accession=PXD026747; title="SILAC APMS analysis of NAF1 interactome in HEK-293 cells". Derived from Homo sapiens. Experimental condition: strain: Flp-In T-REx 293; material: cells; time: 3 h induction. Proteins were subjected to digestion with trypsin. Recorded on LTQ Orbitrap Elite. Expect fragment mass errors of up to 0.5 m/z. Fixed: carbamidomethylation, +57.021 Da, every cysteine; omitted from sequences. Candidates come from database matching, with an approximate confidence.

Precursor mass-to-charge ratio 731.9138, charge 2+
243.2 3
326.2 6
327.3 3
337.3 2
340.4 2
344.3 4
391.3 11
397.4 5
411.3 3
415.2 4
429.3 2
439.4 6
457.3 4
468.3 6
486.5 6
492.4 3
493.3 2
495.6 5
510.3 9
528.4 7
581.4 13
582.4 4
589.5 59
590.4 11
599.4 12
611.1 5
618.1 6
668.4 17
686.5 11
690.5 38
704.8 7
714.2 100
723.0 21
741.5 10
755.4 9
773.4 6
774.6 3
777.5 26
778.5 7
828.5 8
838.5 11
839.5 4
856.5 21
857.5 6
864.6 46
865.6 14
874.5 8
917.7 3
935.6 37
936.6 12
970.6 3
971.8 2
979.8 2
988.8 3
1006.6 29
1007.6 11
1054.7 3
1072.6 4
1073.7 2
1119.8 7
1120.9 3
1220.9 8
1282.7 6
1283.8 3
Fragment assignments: 391.3 = y3 +PIR[Label:13C(6)] | 492.4 = y4 +T | 589.5 = y5 +P | 690.5 = y6 +T | 777.5 = y7 +S | 864.6 = y8 +S | 935.6 = y9 +A | 1006.6 = y10 +A | 1119.8 = y11 +I | 1220.9 = y12 +T | 243.2 = b2 +IE | 344.3 = b3 +T | 457.3 = b4 +I | 528.4 = b5 +A | 599.4 = b6 +A | 686.5 = b7 +S | 773.4 = b8 +S | 874.5 = b9 +T | 1072.6 = b11 +PT | 1282.7 = b13 +PI | 326.2 = b3-H2O | 439.4 = b4-H2O | 510.3 = b5-H2O | 581.4 = b6-H2O | 668.4 = b7-H2O | 755.4 = b8-H2O | 856.5 = b9-H2O | 1054.7 = b11-H2O | 429.3 = a4 | 723.0 = precursor-H2O(2+) | 590.4 = y5+i | 778.5 = y7+i | 857.5 = b9-H2O+i | 865.6 = y8+i | 936.6 = y9+i | 1007.6 = y10+i | 1073.7 = b11+i | 1120.9 = y11+i | 1283.8 = b13+i
Putative peptide: IETIAASSTPTPIR[Label:13C(6)] - 0.99
Mods: a heavy SILAC label on R14
Calculated mass: 1461.8134 Da
Precursor mass error: -0.3 ppm
Bond coverage: 11 of 13
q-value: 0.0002
Observed mass: 1461.813 Da